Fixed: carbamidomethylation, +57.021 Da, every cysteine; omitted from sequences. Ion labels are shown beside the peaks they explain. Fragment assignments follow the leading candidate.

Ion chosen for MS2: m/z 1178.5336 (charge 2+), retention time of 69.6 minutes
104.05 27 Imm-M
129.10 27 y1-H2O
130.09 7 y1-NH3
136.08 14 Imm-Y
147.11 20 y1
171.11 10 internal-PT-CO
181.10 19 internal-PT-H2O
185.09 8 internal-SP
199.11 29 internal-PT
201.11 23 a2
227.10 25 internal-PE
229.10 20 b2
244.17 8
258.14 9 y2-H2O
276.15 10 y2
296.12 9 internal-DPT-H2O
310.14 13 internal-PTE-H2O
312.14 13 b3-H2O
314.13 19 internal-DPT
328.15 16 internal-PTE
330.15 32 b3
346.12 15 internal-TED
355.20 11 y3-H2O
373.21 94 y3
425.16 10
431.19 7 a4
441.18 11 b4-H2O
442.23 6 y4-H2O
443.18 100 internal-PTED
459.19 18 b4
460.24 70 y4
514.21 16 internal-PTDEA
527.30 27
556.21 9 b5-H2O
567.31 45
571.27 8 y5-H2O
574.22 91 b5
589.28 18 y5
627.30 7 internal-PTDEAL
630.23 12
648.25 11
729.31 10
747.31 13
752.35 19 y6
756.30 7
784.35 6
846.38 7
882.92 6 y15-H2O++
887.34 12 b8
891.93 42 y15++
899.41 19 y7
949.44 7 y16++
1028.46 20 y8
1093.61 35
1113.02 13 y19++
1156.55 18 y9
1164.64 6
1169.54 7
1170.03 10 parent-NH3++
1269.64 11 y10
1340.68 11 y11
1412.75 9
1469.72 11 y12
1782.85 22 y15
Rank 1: MPTEDPTDEALKEFYESPEK
Confidence: firm
Elemental formula: C103H154N22O39S
Calculated mass: 2355.0464 Da
Matched intensity: 83%
Bonds covered: 17 of 19
Neutral mass: 2355.053 Da
Residues whose order the peaks leave open: P6-D8

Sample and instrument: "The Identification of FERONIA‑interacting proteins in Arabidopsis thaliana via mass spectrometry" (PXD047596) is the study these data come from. Species sampled: Arabidopsis thaliana. Protease for the digest: trypsin. The mass spectrometer used was Q Exactive HF-X, with HCD as the fragmentation method.